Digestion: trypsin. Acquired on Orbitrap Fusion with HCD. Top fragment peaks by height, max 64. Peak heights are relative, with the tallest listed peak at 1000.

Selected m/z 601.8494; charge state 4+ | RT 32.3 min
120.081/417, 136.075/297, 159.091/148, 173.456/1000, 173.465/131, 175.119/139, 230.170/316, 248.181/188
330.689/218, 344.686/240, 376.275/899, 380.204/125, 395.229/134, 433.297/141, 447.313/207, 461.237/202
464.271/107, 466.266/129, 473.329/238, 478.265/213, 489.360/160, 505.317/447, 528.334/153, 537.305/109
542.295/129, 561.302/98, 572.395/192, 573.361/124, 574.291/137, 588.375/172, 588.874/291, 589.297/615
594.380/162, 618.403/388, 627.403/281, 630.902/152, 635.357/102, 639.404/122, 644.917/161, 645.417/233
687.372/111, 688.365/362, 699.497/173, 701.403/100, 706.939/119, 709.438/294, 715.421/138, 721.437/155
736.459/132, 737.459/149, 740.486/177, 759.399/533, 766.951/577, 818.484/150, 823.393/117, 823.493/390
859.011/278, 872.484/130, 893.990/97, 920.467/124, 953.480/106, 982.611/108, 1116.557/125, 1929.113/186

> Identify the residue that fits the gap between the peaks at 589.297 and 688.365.
Subtraction gives 99.068, which matches the residue mass of valine (V) (99.068).

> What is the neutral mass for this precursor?
2403.368 Da, i.e. (m/z − 1.00728) × 4.

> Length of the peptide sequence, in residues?
Residue count: 15.

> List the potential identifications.
[TMT6plex]-AC[Carbamidomethyl]QVALDEIK[TMT6plex]AEIEK[TMT6plex] - 0.99

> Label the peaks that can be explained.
{"376.275": "y1", "505.317": "y2", "618.403": "y3", "818.484": "y5", "588.375": "y6++", "644.917": "y7++", "709.438": "y8++", "766.951": "y9++", "823.493": "y10++", "859.011": "y11++", "461.237": "b2", "589.297": "b3", "688.365": "b4", "759.399": "b5", "872.484": "b6", "1116.557": "b8", "893.990": "b12++", "561.302": "a3", "715.421": "internal-DEIK[TMT6plex]", "230.170": "tag ion", "645.417": "y7++ 13C"}

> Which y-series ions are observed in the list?
y1, y2, y3, y5, y6, y7, y8, y9, y10 and y11.

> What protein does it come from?
Brefeldin A-inhibited guanine nucleotide-exchange protein 2 (ARFGEF2, Q9Y6D5), residues 35 to 49.

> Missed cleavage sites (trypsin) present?
The sequence shows 1: after K10.